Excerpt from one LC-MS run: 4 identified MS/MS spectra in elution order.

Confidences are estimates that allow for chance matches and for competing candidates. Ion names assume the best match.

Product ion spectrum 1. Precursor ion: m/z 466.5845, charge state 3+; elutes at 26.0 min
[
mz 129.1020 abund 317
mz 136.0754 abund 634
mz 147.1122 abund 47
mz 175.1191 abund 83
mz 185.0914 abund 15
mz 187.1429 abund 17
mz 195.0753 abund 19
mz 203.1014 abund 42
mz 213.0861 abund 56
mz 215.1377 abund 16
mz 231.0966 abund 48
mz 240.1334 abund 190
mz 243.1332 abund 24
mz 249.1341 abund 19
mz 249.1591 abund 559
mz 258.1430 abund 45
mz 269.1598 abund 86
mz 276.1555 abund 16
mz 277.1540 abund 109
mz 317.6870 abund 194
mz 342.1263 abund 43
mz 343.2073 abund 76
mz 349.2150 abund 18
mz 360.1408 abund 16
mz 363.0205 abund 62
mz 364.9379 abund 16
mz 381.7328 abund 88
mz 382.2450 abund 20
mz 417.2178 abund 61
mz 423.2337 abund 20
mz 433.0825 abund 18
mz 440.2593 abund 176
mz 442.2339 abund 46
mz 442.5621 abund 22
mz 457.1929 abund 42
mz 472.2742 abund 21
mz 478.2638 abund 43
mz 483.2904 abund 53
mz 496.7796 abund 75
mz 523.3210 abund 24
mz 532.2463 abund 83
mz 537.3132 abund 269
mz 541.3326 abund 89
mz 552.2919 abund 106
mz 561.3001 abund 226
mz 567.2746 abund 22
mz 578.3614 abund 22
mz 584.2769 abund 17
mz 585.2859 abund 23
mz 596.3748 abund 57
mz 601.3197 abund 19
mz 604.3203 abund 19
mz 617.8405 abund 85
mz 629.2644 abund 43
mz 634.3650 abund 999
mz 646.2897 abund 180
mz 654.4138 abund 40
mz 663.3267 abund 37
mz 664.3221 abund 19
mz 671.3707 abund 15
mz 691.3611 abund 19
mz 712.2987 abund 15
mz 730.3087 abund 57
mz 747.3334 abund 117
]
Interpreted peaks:
175.1191 → y1 +R
343.2073 → y3 +PA
440.2593 → y4 +P
537.3132 → y5 +P
269.1598 → y5^2
634.3650 → y6 +P
317.6870 → y6^2
381.7328 → y7^2 +K
496.7796 → y9^2 +TE
561.3001 → y10^2 +E
617.8405 → y11^2 +L
277.1540 → b2 +YL
423.2337 → y4-NH3
552.2919 → y10-H2O^2
249.1591 → a2
203.1014 → internal-ET-CO
213.0861 → internal-ET-H2O
215.1377 → internal-LE-CO
231.0966 → internal-ET
240.1334 → internal-EK-H2O
243.1332 → internal-LE
258.1430 → internal-EK
342.1263 → internal-ETE-H2O
360.1408 → internal-ETE
136.0754 → Imm-Y
Candidates, best first:
1) YLETEKPPPPAR (prob. 99%)
Mods: none; Calculated monoisotopic mass: 1396.7351 Da; Mass error: -2.4 ppm; Bonds covered: 9 of 11; Protein match: Host cell factor 1 (HCFC1, P51610)

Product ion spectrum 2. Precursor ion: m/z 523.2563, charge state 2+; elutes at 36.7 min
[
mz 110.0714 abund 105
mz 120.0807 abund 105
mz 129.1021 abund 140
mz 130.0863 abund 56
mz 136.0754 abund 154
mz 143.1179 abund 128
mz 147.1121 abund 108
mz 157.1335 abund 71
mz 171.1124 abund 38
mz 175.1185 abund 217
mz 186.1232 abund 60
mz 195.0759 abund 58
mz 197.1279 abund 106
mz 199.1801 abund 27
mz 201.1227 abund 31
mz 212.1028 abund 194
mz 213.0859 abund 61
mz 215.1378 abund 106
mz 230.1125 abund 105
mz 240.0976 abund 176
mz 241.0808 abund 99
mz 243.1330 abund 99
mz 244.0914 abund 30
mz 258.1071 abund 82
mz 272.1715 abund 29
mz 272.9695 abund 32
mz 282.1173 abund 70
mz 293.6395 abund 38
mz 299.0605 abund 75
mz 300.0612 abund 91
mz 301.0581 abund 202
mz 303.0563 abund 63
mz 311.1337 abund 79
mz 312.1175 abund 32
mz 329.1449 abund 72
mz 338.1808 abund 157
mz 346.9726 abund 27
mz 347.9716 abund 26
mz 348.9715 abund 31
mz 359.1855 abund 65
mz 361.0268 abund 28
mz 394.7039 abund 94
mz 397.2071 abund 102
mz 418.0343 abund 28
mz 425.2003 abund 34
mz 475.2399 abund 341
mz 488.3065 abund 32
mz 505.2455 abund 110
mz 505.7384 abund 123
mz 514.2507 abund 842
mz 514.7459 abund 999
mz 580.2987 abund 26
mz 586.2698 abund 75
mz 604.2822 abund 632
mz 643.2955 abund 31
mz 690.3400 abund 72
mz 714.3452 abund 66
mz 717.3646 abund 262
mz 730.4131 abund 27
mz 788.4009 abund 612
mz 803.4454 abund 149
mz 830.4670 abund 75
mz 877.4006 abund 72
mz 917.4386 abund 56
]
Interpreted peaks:
175.1185 → y1 +R
338.1808 → y2 +Y
475.2399 → y3 +H
604.2822 → y4 +E
717.3646 → y5 +I
359.1855 → y5^2
788.4009 → y6 +A
394.7039 → y6^2
917.4386 → y7 +E
258.1071 → b2 +QE
329.1449 → b3 +A
586.2698 → y4-H2O
293.6395 → y4-H2O^2
240.0976 → b2-H2O
241.0808 → b2-NH3
311.1337 → b3-H2O
312.1175 → b3-NH3
425.2003 → b4-NH3
230.1125 → a2
514.2507 → parent-H2O^2
514.7459 → parent-NH3^2
215.1378 → internal-IE-CO
243.1330 → internal-IE
110.0714 → Imm-H
136.0754 → Imm-Y
Candidates, best first:
1) QEAIEHYR (prob. 99%)
Mods: none; Calculated monoisotopic mass: 1044.4989 Da; Mass error: -0.8 ppm; Bonds covered: 7 of 7; Protein match: UDP-N-acetylglucosamine--peptide N-acetylglucosaminyltransferase 110 kDa subunit (OGT, O15294)

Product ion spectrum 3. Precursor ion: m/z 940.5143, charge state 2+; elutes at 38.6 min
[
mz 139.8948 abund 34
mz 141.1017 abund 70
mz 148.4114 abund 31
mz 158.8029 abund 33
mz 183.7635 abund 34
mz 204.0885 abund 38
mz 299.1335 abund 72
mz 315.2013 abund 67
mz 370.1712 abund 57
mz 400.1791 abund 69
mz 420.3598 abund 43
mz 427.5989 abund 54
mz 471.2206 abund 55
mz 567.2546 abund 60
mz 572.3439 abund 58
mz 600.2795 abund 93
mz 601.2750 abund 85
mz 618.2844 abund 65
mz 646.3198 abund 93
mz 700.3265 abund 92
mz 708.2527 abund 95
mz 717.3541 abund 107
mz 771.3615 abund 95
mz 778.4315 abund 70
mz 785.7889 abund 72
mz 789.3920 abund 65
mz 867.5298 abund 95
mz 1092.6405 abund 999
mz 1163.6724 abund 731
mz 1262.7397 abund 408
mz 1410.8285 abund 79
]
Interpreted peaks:
315.2013 → y3 +PAK
572.3439 → y6 +VAS
867.5298 → y9 +PVV
1092.6405 → y11 +PQ
1163.6724 → y12 +A
1262.7397 → y13 +V
370.1712 → b4
471.2206 → b5 +T
618.2844 → b6 +F
717.3541 → b7 +V
600.2795 → b6-H2O
700.3265 → b7-NH3
771.3615 → b8-NH3
141.1017 → a2
299.1335 → internal-PSN
400.1791 → internal-PSNT
646.3198 → internal-PSNTFV
Candidates, best first:
1) APSNTFVAPQPVVVASPAK (prob. 90%)
Mods: none; Calculated monoisotopic mass: 1879.0203 Da; Mass error: -3.3 ppm; Bonds covered: 8 of 18; Protein match: Host cell factor 1 (HCFC1, P51610)

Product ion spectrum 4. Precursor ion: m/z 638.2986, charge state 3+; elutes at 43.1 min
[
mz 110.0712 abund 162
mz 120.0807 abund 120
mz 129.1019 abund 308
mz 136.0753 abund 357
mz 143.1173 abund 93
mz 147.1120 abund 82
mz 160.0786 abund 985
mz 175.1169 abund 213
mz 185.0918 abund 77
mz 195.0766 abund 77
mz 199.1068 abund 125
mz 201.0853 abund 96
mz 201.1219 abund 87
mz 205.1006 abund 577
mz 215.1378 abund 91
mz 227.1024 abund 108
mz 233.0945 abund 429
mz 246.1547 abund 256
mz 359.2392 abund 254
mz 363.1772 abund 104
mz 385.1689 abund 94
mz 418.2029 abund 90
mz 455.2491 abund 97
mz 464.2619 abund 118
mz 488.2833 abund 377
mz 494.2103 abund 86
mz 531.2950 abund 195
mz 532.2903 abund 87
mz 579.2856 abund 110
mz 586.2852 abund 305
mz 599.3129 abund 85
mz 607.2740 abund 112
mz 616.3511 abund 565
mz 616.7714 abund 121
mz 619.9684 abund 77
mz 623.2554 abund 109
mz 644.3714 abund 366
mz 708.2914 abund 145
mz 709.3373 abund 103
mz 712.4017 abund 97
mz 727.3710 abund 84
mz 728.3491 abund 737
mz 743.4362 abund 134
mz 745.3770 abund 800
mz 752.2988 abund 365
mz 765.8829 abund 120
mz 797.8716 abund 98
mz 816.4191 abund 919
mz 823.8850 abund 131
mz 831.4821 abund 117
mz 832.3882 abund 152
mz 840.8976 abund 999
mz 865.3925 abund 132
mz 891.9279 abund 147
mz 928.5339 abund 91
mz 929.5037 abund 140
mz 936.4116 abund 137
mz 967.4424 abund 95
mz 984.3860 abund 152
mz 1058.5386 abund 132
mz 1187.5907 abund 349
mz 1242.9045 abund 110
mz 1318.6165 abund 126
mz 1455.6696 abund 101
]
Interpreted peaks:
175.1169 → y1 +R
246.1547 → y2 +A
359.2392 → y3 +I
488.2833 → y4 +E
616.3511 → y5 +Q
745.3770 → y6 +E
816.4191 → y7 +A
929.5037 → y8 +L
1058.5386 → y9 +E
1187.5907 → y10 +E
1318.6165 → y11 +M
1455.6696 → y12 +H
728.3491 → y12^2
840.8976 → y14^2 +PQ
233.0945 → b2 +MT
984.3860 → b8
599.3129 → y5-NH3
727.3710 → y6-H2O
832.3882 → y14-NH3^2
708.2914 → b6-H2O
205.1006 → a2
199.1068 → internal-TP
201.0853 → internal-AE
363.1772 → internal-PQH
623.2554 → internal-PQHME
752.2988 → internal-PQHMEE
110.0712 → Imm-H
Candidates, best first:
1) MTPQHMEELAEQEIAR (prob. 99%)
Mods: none; Calculated monoisotopic mass: 1911.8819 Da; Mass error: -4.1 ppm; Bonds covered: 13 of 15; Protein match: Cyclic AMP-responsive element-binding protein 3 (CREB3, O43889)

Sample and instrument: Sample species: Homo sapiens. The fragmentation method was HCD.